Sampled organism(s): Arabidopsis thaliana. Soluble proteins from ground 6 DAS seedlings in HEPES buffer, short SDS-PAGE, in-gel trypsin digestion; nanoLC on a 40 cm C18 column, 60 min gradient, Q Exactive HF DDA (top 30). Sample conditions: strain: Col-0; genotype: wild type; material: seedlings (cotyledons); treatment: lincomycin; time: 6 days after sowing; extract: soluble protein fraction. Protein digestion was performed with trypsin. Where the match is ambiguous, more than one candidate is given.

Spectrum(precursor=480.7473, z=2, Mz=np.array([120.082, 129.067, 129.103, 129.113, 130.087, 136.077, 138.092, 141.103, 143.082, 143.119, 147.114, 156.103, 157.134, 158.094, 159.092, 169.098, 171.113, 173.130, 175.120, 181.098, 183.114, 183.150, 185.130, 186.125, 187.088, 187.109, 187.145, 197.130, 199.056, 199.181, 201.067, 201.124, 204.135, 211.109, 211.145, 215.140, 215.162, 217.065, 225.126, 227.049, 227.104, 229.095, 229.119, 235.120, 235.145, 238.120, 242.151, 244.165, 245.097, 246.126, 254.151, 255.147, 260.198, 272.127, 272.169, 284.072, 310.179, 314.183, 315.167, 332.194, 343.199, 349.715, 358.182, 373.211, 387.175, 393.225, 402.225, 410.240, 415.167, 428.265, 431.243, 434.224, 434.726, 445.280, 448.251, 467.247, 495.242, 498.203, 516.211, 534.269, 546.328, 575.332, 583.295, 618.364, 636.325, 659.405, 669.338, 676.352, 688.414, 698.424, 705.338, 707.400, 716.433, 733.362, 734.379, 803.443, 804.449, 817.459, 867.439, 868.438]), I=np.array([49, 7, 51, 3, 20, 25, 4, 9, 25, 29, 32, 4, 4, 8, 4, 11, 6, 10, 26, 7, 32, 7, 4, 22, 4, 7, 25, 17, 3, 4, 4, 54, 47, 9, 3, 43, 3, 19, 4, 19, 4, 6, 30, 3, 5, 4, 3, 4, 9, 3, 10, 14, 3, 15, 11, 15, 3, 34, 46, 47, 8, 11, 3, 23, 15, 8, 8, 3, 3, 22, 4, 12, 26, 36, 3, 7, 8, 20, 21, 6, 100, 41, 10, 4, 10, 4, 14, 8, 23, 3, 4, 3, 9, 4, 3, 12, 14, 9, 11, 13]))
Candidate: C[Pyro-carbamidomethyl]TGLTIQGK [likely, 75%]
Peak annotations:
| m/z | ion |
|---|---|
| 129.103 | y1-H2O |
| 130.087 | y1-NH3 |
| 147.114 | y1 |
| 186.125 | y2-H2O |
| 187.109 | y2-NH3 |
| 204.135 | y2 |
| 217.065 | a2 |
| 227.049 | b2-H2O |
| 284.072 | b3-H2O |
| 314.183 | y3-H2O |
| 315.167 | y3-NH3 |
| 332.194 | y3 |
| 343.199 | TIQ internal |
| 349.715 | y7-H2O^2 |
| 373.211 | TGLT internal |
| 415.167 | b4 |
| 445.280 | y4 |
| 498.203 | b5-H2O |
| 516.211 | b5 |
| 546.328 | y5 |
| 659.405 | y6 |
| 698.424 | y7-H2O |
| 716.433 | y7 |